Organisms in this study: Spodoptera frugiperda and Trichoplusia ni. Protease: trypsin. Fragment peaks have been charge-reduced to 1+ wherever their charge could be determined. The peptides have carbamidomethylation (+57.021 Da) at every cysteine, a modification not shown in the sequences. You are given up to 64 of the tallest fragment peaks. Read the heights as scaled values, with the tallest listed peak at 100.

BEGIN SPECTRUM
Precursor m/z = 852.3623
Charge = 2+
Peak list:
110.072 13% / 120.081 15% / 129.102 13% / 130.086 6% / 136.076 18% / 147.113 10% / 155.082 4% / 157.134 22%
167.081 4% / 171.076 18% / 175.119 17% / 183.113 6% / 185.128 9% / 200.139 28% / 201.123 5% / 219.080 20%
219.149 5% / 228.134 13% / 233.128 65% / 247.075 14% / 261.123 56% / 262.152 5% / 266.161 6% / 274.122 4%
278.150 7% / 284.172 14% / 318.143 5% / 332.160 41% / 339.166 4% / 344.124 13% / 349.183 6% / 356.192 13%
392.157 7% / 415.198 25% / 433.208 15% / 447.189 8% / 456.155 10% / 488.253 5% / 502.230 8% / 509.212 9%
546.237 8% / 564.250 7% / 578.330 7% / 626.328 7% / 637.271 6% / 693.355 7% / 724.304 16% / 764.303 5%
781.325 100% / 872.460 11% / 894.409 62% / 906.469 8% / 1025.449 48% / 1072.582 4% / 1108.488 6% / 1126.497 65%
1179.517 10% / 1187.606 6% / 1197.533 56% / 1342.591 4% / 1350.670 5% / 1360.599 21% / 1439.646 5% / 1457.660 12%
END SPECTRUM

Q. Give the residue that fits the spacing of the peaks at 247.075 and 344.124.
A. The distance between the peaks is 97.049, which fits the residue mass of proline (P), 97.053.

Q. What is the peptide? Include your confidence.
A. DMPYATMLGSQCSSR
Match confidence: confident

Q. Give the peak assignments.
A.
mz,ion
175.119,y1 +R
262.152,y2 +S
349.183,y3 +S
509.212,y4 +C
637.271,y5 +Q
724.304,y6 +S
781.325,y7 +G
894.409,y8 +L
1025.449,y9 +M
1126.497,y10 +T
1197.533,y11 +A
1360.599,y12 +Y
1457.660,y13 +P
247.075,b2 +DM
344.124,b3 +P
332.160,y3-17
764.303,y7-17
1108.488,y10-18
1179.517,y11-18
1342.591,y12-18
1439.646,y13-18
219.080,a2
233.128,internal-PY-28
261.123,internal-PY
433.208,internal-PYAT
564.250,internal-PYATM
136.076,Y immonium

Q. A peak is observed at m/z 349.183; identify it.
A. Peak at m/z 349.183, assigned y3: the last 3 residues (SSR), charge 1+.